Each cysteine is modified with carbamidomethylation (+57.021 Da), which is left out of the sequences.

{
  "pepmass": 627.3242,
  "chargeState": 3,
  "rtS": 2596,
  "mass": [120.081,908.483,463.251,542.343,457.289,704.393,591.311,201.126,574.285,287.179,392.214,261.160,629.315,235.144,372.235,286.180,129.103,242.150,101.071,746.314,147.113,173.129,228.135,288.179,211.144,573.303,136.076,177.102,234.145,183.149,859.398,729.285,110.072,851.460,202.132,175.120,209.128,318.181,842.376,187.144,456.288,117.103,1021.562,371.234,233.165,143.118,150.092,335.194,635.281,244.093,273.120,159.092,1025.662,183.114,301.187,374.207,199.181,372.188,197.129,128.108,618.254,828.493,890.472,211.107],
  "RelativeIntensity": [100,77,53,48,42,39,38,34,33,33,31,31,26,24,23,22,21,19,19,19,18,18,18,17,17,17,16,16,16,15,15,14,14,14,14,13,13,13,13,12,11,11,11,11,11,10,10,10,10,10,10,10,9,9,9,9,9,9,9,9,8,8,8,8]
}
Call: VTGNMDQLIGFIQAGTSK - 99%
Chemical formula: C81H134N22O27S
Precursor error: -0.1 ppm
Explained intensity: 60%
Backbone bonds with an ion: 14 of 17
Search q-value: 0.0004
Observed mass: 1878.951 Da
Order not fixed by the main ion series: V1-T2, G3-N4, M5-D6
Fragment ions:
- y1, 147.113
- y2, 234.145
- y3, 335.194
- y4, 392.214
- y5, 463.251
- y6, 591.311
- y7, 704.393
- y8, 851.460
- y9, 908.483
- y10, 1021.562
- b2, 201.126
- b4, 372.188
- b6, 618.254
- b7, 746.314
- b8, 859.398
- y1-H2O, 129.103
- y3-H2O^2, 159.092
- y4-H2O, 374.207
- y6-H2O, 573.303
- y6-NH3, 574.285
- y9-H2O, 890.472
- b2-H2O, 183.114
- b7-NH3, 729.285
- b8-NH3, 842.376
- a2, 173.129
- int. FI-CO, 233.165
- int. QL, 242.150
- int. DQ, 244.093
- int. FI, 261.160
- int. TGN, 273.120
- int. IGF, 318.181
- Q immonium, 101.071
- F immonium, 120.081

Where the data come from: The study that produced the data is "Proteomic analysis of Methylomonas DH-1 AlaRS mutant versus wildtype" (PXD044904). The sample was prepared from Methylomonas sp. The study asks why a single-point mutation (L219M) in alanyl-tRNA synthetase raises lactate tolerance in the methanotroph Methylomonas sp. DH-1. Whole-cell proteomes of strains carrying wild-type AlaRS or AlaRS L219M were compared under normal growth and lactate stress. Digestion of the proteins employed trypsin. How were the spectra acquired? On Q Exactive Plus, using HCD.